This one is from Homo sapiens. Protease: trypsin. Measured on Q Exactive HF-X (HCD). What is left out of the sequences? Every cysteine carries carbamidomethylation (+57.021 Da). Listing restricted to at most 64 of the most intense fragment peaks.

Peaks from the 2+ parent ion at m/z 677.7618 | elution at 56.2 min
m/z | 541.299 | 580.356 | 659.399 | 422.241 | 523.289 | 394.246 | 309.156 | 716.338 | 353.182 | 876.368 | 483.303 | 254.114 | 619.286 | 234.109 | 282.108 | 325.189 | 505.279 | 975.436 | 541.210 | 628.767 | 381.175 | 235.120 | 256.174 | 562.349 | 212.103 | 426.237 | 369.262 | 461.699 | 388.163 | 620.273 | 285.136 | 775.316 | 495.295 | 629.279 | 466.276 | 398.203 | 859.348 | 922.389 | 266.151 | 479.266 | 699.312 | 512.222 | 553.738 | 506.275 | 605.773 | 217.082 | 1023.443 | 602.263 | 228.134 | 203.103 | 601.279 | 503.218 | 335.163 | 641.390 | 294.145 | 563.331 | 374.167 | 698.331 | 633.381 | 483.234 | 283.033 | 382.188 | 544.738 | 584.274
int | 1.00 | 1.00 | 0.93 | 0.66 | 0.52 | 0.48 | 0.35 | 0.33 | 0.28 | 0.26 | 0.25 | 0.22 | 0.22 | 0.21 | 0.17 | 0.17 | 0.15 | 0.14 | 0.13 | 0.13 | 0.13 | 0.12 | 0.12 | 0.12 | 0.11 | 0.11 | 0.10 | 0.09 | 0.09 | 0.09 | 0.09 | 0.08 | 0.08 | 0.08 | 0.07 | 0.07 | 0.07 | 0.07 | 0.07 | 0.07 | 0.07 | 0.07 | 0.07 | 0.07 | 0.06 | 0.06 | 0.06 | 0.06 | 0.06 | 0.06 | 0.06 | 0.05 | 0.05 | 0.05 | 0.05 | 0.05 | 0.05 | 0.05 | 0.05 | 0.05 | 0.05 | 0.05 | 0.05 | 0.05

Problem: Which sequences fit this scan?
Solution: DS(+79.97)PVCPHFTTN
Assignment confidence: 99%

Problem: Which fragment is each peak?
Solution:
| m/z | ion |
|---|---|
| 217.082 | y2-17 |
| 234.109 | y2 |
| 282.108 | b3-98 |
| 283.033 | b2 |
| 381.175 | b4-98 |
| 382.188 | int PHF |
| 388.163 | b7-98^2+ |
| 461.699 | b8-98^2+ |
| 483.234 | int PHFT |
| 512.222 | b9-98^2+ |
| 541.210 | b5-98 |
| 601.279 | y5-18 |
| 602.263 | y5-17 |
| 619.286 | y5 |
| 628.767 | precursor-98^2+ |
| 698.331 | y6-18 |
| 699.312 | y6-17 |
| 716.338 | y6 |
| 775.316 | b7-98 |
| 859.348 | y7-17 |
| 876.368 | y7 |
| 922.389 | b8-98 |
| 975.436 | y8 |
| 1023.443 | b9-98 |

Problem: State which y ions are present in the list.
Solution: y2, y5, y6, y7 and y8.